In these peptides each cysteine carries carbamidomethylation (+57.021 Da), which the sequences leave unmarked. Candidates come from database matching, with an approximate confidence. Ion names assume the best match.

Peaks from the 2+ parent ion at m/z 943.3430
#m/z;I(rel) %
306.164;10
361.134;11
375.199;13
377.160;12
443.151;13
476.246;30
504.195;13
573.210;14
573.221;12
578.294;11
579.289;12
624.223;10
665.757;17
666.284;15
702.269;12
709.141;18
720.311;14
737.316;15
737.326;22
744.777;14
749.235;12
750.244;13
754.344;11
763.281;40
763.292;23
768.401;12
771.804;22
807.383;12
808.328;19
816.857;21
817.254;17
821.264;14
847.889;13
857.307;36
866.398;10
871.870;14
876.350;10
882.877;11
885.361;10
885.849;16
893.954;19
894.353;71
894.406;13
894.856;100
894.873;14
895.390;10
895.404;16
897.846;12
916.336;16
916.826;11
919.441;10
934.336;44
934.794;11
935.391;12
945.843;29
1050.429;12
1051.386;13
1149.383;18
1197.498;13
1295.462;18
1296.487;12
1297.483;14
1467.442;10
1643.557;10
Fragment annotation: 361.134 is b4, 375.199 is y3, 476.246 is y4, 737.326 is y6, 763.281 is y12++, 771.804 is y13-H3PO4++, 894.353 is prec-H3PO4++, 894.856 is prec-H3PO4++ 13C, 934.336 is prec-H2O++, 1051.386 is b10-H3PO4, 1295.462 is y10
Proposed sequence: SSADTEFS[Phospho]DECTTAER
P(correct): 0.90
Molecular formula: C70H109N20O37PS
Calculated mass: 1884.6721 Da
Error: -0.3 ppm
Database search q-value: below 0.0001
Protein's organism: Homo sapiens
Residues the ladder does not order: S1-D4, T5-E6, F7-E10, C11-T12, A14-R16

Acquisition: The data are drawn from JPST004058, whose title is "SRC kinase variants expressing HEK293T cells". The sample under study is from Homo sapiens. The sample: strain: HEK293T; material: cell lysate; extract: TiO2 phosphopeptide enrichment. Protein cleavage by trypsin.